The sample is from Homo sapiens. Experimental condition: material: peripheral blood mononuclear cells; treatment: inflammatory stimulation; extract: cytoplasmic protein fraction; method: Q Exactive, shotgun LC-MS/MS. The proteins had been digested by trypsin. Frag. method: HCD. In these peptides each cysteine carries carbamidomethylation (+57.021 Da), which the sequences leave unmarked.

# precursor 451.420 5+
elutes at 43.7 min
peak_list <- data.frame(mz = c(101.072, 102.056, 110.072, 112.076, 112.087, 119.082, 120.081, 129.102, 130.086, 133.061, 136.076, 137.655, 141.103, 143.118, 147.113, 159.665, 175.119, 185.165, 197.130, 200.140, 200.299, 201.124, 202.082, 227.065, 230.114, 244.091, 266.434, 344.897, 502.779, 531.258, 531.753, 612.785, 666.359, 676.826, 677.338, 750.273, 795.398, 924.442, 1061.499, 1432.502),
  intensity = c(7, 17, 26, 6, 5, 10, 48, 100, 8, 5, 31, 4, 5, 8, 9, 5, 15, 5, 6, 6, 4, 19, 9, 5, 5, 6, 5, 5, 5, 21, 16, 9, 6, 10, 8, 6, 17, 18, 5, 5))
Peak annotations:
* 101.07 = imm. Q
* 102.06 = imm. E
* 110.07 = imm. H
* 112.09 = imm. R-NH3
* 120.08 = imm. F
* 136.08 = imm. Y
* 175.12 = y1
* 201.12 = internal IS
* 230.11 = b2
* 244.09 = internal QD
* 531.26 = y8^2
* 612.79 = y9^2
* 666.36 = y5
* 676.83 = y10^2
* 795.40 = y6
* 924.44 = y7
* 1061.50 = y8
Likeliest peptide: TQDQISN(+0.98)IKYHEEFEKSR
Reliability: 45%
Next best: TQDQ(+0.98)ISNIKYHEEFEKSR (prob. 40%)
From protein: LIM and SH3 domain protein 1 (LASP1, Q14847)
Organism: Homo sapiens
Precursor neutral mass: 2252.064 Da